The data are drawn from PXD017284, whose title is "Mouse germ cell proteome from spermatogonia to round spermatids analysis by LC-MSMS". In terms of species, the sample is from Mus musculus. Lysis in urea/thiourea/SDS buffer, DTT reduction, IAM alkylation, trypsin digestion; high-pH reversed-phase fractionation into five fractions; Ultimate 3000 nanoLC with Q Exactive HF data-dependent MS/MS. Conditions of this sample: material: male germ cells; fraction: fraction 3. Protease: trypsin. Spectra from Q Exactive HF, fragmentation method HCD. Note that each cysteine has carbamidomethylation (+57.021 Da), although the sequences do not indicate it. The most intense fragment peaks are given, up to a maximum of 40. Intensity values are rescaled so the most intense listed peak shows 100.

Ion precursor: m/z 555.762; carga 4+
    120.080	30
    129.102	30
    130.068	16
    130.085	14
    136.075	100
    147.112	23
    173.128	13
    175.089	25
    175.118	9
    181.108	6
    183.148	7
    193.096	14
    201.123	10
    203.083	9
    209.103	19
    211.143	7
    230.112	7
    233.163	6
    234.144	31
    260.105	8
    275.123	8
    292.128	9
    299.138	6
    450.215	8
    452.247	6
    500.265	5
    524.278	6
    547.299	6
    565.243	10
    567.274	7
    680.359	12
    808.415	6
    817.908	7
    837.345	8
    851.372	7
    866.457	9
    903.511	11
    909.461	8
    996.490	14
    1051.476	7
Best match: MAGYYPLVHHTLGSQDTDSK - 0.99
Modified residues: none; Molecular formula: C97H146N26O32S; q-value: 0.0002; Protein: 5'-nucleotidase domain-containing protein 1 (Nt5dc1, Q8C5P5); Organism: Mus musculus; Precursor neutral mass: 2219.019 Da
Fragment annotation:
    120.080	30 ?
    129.102	30 y(1)-H2O
    130.068	16 ?
    130.085	14 y(1)-NH3
    136.075	100 immonium Y
    147.112	23 y(1)
    173.128	13 ?
    175.089	25 y(3) 2+
    175.118	9 ?
    181.108	6 ?
    183.148	7 internal PL-CO
    193.096	14 ?
    201.123	10 ?
    203.083	9 b(2)
    209.103	19 ?
    211.143	7 internal PL
    230.112	7 ?
    233.163	6 ?
    234.144	31 y(2)
    260.105	8 b(3)
    275.123	8 internal HH
    292.128	9 internal AGY
    299.138	6 ?
    450.215	8 y(4)
    452.247	6 ?
    500.265	5 ?
    524.278	6 ?
    547.299	6 ?
    565.243	10 y(5)
    567.274	7 ?
    680.359	12 ?
    808.415	6 ?
    817.908	7 y(15) 2+
    837.345	8 y(8)
    851.372	7 ?
    866.457	9 ?
    903.511	11 ?
    909.461	8 ?
    996.490	14 ?
    1051.476	7 y(10)
Apparently also in the isolation window: ISTQLDFASK, 2+, precursor 555.29. Ions: b(2) 201.123, y(4) 452.247, y(5) 567.274, y(6) 680.359, y(7) 808.415, y(8) 909.461, y(9) 996.490